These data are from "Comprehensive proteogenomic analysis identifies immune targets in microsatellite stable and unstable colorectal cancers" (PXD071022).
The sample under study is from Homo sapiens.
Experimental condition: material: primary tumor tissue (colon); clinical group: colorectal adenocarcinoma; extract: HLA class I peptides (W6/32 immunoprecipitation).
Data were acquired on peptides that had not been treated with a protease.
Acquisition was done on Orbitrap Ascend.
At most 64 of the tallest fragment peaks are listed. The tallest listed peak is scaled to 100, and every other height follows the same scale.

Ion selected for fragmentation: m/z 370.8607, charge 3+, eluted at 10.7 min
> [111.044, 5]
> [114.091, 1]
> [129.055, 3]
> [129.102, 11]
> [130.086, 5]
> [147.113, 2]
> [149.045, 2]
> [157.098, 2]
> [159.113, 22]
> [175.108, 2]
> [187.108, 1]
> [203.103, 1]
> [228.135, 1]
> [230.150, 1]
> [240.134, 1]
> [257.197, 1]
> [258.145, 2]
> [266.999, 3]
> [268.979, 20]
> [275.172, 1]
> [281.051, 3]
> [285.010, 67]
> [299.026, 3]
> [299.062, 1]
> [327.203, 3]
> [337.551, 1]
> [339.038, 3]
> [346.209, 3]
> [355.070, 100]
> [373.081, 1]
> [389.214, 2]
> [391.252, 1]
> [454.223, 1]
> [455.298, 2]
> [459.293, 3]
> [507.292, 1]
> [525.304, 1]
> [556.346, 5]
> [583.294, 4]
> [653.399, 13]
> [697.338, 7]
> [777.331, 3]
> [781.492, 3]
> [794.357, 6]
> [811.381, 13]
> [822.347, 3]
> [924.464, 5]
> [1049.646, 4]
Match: SVINNGHNQK
Estimated confidence: very strong, 99%
Modifications: none
Formula: C45H75N17O16
Monoisotopic mass: 1109.5578 Da
Intensity explained: 24%
Bond coverage: 7 of 9
Source protein: Sister chromatid cohesion protein PDS5 homolog B (PDS5B, Q9NTI5)
Protein's organism: Homo sapiens
Precursor neutral mass: 1109.560 Da
Fragment matches:
129.102,y1-H2O
130.086,y1-NH3
147.113,y1
159.113,a2
187.108,b2
258.145,y2-NH3
275.172,y2
327.203,internal VIN
389.214,y3
454.223,y8-NH3++
583.294,y5
697.338,y6
794.357,y7-NH3
811.381,y7
924.464,y8
Likely also present: TTKKPPLAQK (3+), giving b2 203.103, y3 346.209, b4 459.293, b5 556.346, b6 653.399, y7 781.492